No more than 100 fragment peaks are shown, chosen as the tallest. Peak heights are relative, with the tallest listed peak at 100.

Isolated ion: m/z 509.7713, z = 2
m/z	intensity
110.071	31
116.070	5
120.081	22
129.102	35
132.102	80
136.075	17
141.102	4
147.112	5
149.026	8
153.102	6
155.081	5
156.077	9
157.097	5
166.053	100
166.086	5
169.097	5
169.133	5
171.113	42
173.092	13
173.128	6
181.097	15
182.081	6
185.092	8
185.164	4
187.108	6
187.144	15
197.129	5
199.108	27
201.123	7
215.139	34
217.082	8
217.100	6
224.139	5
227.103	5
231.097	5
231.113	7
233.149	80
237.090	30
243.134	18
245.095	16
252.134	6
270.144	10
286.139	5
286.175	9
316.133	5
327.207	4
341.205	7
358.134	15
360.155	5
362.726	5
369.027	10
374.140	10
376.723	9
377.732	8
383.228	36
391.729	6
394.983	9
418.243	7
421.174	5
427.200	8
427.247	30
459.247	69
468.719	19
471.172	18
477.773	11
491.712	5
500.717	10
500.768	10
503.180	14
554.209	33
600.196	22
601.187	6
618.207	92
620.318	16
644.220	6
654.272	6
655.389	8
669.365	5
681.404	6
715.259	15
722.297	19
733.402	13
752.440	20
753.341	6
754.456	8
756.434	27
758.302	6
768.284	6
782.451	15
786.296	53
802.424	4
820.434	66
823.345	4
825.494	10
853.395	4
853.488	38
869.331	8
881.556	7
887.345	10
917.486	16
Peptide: TPSIRNLAM[Oxidation] 0.99
Theoretical neutral mass: 1017.5277 Da | Error: +0.3 ppm | Matched intensity: 37% | Cleavages seen: 7 of 8 | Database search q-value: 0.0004 | Residues the ladder does not order: R5-N6
Ion assignments:
166.05: y1
237.09: y2
620.32: y5
733.40: y6
820.43: y7
917.49: y8
459.25: y8^2
199.11: b2
286.14: b3
669.37: b6
782.45: b7
391.73: b7^2
853.49: b8
427.25: b8^2
173.09: y2-64
286.18: y3-64
756.43: y7-64
802.42: y7-18
181.10: b2-18
418.24: b8-18^2
171.11: a2
754.46: a7
825.49: a8
477.77: precursor-64^2
500.77: precursor-18^2
681.40: int. PSIRNL
Apparently also in the isolation window: M[Oxidation]PEEDPATL (2+, m/z 509.72): y1 132.10, y2 233.15, b2 245.10, b3 374.14, b4 503.18, b5 618.21, b6 715.26, b7 786.30, b8 887.35

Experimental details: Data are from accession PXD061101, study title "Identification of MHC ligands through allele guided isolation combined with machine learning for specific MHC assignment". Organism: Homo sapiens. Conditions of this sample: strain: LP-1; material: cell line MHC class I immunopeptides; extract: sequential acetonitrile elution (mix). Digestion: none; peptides measured without protease treatment. For these measurements the instrument was Q Exactive and fragmentation was done by HCD.